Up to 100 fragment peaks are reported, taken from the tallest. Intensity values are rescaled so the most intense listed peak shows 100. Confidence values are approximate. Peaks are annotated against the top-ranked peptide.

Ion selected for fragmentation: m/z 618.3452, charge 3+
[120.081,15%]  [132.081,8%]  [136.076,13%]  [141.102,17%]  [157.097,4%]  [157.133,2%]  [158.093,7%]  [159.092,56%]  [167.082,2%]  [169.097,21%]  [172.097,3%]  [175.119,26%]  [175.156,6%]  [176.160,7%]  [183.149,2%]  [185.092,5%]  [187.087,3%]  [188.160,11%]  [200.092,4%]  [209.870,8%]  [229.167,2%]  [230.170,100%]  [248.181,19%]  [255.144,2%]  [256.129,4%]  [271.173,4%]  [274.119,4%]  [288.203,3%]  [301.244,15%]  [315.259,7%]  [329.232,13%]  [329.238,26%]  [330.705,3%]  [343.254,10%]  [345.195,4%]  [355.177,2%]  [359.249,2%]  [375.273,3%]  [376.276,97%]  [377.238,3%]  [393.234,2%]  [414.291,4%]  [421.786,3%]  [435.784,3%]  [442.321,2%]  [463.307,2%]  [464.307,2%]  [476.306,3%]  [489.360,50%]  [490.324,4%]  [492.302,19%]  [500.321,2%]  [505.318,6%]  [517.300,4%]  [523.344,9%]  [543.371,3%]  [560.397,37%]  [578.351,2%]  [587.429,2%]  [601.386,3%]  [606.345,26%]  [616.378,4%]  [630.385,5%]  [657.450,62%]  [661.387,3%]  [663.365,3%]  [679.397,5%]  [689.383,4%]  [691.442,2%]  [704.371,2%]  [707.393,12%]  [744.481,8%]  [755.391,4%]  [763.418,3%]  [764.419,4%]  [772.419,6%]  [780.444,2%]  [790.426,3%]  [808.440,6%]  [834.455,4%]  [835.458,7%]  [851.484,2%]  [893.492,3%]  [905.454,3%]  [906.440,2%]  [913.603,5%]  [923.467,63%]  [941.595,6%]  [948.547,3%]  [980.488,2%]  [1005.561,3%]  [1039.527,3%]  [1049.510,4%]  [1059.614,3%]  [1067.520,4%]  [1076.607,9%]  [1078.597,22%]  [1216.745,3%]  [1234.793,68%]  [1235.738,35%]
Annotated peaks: 230.17 is tag ion; 376.28 is y1+; 657.45 is y4+; 159.09 is immonium W; 489.36 is y2+; 560.40 is y3+; 329.24 is b1+; 606.35 is b3+; 492.30 is b2+; 301.24 is a1+; 136.08 is immonium Y; 329.23 is y4++; 707.39 is b4+; 679.40 is a4+; 689.38 is b4-H2O+; 543.37 is y3-NH3+; 359.25 is y1-NH3+; 464.31 is a2+; 578.35 is a3+
Matches:
- [+229.1629]-VYNTSDWTPAIK[+229.1629] (firm, 99%)
Modifications: a TMT 6/10/11-plex tag on the N-terminus and a TMT 6/10/11-plex tag on K12
Formula: C80[13C]8H135N17[15N]2O24
Calculated monoisotopic mass: 1852.0136 Da
Mass error: +0.1 ppm
Bonds covered: 8 of 11
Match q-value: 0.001
Residues the ladder does not order: S5-T8

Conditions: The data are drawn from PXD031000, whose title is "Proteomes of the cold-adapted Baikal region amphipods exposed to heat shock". The sample: organism: Eulimnogammarus verrucosus; material: whole body; mixed conditions: heat shock (24.6 °C, 24 h), control 6 °C before and after exposition, pooled reference. Cleavage enzyme: trypsin. Note that the instrument was Q Exactive. Where isotope peaks gave a fragment's charge, it was converted to its singly charged m/z.